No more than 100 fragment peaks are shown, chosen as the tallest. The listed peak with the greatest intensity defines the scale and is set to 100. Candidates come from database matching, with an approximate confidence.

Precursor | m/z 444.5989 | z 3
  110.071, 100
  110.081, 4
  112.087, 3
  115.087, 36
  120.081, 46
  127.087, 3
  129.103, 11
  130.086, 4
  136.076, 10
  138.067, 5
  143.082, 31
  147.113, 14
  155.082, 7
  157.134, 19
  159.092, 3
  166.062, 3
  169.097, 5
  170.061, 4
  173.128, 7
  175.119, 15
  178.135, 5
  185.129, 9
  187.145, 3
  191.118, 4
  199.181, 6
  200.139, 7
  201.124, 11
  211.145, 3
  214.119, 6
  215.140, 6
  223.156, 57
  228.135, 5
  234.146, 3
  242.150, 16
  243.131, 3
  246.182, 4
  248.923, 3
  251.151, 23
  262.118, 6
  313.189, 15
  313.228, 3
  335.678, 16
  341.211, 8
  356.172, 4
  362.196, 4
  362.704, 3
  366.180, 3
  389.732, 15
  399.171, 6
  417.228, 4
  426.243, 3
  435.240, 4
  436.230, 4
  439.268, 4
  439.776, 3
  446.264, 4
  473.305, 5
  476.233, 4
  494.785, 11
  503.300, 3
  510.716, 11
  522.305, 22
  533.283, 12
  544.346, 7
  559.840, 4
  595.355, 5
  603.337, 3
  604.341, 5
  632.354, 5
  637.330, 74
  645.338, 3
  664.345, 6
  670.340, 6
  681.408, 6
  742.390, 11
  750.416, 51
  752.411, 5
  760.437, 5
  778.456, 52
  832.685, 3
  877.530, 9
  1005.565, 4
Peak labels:
110.07,imm H
115.09,a2
129.10,y1-H2O
130.09,y1-NH3
143.08,b2
147.11,y1
214.12,b3
228.14,int. AVG
246.18,y2
313.19,int. ALQ
341.21,y7^2
389.73,y8^2
439.27,y9^2
473.31,y5
494.79,y10-NH3^2
503.30,y10^2
533.28,int. PHAVGA
544.35,y6
559.84,y11^2
595.36,y12^2
681.41,y7
778.46,y8
877.53,y9
Proposed sequence: AAALQVPHAVGAVK
Match confidence: 99%
Bond coverage: 10 of 13 | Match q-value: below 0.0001 | Organism: Mus musculus | Observed mass: 1330.775 Da

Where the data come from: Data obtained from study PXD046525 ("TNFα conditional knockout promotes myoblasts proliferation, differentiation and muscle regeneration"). Sample source (organism): Mus musculus. Conditions of this sample: material: primary myoblasts; genotype: floxed control (Tnf flox); time: 2 days differentiation; extract: cytoplasmic protein fraction. Proteins were digested with trypsin. Fragment spectra were generated by HCD and measured on Orbitrap Exploris 480.